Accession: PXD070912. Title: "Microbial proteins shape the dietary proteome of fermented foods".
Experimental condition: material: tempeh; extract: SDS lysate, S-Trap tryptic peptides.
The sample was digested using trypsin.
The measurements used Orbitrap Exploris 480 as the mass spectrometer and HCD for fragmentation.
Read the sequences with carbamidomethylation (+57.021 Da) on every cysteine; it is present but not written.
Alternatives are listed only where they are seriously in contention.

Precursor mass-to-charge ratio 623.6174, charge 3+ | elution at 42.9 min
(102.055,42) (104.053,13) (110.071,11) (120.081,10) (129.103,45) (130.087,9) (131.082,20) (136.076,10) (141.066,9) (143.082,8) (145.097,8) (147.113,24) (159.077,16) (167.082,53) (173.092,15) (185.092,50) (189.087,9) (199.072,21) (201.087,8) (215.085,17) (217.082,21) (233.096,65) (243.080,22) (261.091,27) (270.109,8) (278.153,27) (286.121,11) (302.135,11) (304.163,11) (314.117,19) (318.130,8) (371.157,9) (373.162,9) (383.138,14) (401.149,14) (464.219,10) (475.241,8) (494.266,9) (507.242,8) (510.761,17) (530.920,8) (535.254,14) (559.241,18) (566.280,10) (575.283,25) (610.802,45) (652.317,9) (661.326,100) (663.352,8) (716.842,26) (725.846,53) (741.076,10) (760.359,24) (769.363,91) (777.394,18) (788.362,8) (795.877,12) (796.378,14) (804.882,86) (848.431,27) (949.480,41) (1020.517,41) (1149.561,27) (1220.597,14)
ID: EMASETAEATANKAGEMK (prob. 99%)
Chemical formula: C74H125N21O31S2 | Error: +0.6 ppm | Matched intensity: 79% | Backbone bonds with an ion: 15 of 17 | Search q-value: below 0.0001 | Precursor neutral mass: 1867.830 Da | Stretches of unproven order: E1-M2, G15-E16
Explained peaks: 147.113 y1 | 278.153 y2 | 464.219 y4 | 535.254 y5 | 663.352 y6 | 777.394 y7 | 848.431 y8 | 949.480 y9 | 475.241 y9++ | 1020.517 y10 | 510.761 y10++ | 1149.561 y11 | 575.283 y11++ | 1220.597 y12 | 610.802 y12++ | 661.326 y13++ | 725.846 y14++ | 769.363 y15++ | 804.882 y16++ | 261.091 b2 | 129.103 y1-H2O | 130.087 y1-NH3 | 566.280 y11-H2O++ | 652.317 y13-H2O++ | 716.842 y14-H2O++ | 795.877 y16-H2O++ | 243.080 b2-H2O | 314.117 b3-H2O | 401.149 b4-H2O | 102.055 a1 | 233.096 a2 | 131.082 internal AS-CO | 141.066 internal AS-H2O | 145.097 internal TA-CO | 159.077 internal AS | 173.092 internal TA | 189.087 internal SE-CO | 199.072 internal SE-H2O | 201.087 internal AE | 217.082 internal SE | 302.135 internal ETA | 318.130 internal SET | 104.053 Imm-M | 796.378 y16-H2O++ M+1